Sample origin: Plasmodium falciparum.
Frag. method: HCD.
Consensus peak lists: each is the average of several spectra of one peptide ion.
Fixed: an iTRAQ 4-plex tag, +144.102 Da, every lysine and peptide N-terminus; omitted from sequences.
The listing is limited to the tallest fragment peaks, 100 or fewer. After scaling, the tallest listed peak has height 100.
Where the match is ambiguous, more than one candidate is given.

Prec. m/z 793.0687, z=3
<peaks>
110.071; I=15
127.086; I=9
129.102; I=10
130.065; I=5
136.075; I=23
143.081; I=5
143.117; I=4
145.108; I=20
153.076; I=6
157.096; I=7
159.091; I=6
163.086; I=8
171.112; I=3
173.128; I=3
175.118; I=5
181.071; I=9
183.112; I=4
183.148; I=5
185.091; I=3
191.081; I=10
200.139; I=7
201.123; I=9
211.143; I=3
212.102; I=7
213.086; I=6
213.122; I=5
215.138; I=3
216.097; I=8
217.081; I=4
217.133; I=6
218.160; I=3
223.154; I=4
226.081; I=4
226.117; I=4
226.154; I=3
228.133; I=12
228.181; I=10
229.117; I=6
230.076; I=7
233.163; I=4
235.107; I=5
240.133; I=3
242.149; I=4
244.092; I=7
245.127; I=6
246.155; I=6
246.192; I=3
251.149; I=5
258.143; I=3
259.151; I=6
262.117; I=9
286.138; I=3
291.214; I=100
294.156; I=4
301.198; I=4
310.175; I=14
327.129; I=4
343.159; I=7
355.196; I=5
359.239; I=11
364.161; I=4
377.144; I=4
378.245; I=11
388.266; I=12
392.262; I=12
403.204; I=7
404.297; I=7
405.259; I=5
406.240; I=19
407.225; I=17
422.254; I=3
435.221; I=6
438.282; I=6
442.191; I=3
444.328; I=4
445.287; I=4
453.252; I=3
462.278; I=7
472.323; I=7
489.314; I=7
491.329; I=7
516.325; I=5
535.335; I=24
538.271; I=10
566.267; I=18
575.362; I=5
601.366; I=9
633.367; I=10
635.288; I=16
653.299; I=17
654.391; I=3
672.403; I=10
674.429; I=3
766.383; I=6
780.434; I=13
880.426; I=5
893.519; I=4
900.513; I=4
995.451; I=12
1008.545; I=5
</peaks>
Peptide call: NSGYSINDFNLDIFNIDK
Estimated confidence: 0.99
Mods: only the fixed ones
Bond coverage: 13 of 17
Assigned peaks: 291.214 = y1; 406.240 = y2; 633.367 = y4; 780.434 = y5; 893.519 = y6; 1008.545 = y7; 259.151 = b1; 403.204 = b3; 566.267 = b4; 653.299 = b5; 766.383 = b6; 880.426 = b7; 995.451 = b8; 635.288 = b5-H2O; 538.271 = a4; 343.159 = IND internal; 377.144 = NDF internal; 136.075 = immonium Y; 145.108 = whole tag